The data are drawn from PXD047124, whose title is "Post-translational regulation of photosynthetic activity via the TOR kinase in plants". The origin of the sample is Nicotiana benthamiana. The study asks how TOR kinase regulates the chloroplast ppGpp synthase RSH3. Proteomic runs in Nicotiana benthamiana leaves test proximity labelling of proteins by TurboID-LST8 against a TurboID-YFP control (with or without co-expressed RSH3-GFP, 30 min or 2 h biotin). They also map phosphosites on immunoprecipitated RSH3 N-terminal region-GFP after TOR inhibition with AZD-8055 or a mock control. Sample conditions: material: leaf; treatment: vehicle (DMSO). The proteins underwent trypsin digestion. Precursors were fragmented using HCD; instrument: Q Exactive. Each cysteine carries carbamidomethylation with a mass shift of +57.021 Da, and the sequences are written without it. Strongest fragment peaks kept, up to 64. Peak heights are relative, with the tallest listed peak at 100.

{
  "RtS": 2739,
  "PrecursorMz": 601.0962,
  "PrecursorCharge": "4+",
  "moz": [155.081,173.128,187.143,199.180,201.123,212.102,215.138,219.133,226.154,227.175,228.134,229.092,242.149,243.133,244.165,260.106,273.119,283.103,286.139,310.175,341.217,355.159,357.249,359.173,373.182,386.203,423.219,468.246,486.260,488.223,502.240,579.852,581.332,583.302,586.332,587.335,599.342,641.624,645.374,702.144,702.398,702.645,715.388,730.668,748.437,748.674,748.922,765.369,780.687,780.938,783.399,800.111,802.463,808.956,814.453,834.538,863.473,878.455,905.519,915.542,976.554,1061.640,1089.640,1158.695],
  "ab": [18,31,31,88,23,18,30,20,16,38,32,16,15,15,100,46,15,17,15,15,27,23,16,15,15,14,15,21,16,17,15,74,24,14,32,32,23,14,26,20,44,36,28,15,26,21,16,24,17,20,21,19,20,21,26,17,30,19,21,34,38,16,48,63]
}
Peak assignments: 199.180 (a2), 226.154 (y2-H2O), 227.175 (b2), 229.092 (int. NGG), 244.165 (y2), 286.139 (int. LGD), 341.217 (int. NLL), 357.249 (y3), 579.852 (y10++), 581.332 (b6-H2O), 599.342 (b6), 645.374 (y11++), 808.956 (y15++), 1061.640 (y9), 1158.695 (y10)
Leading candidate: LLGDVTIANGGVMPNIHNLLLPK with an M+2 precursor (0.90)
Mods: none
Elemental formula: C108H183N29O30S
Calculated mass: 2398.3406 Da
Explained intensity: 33%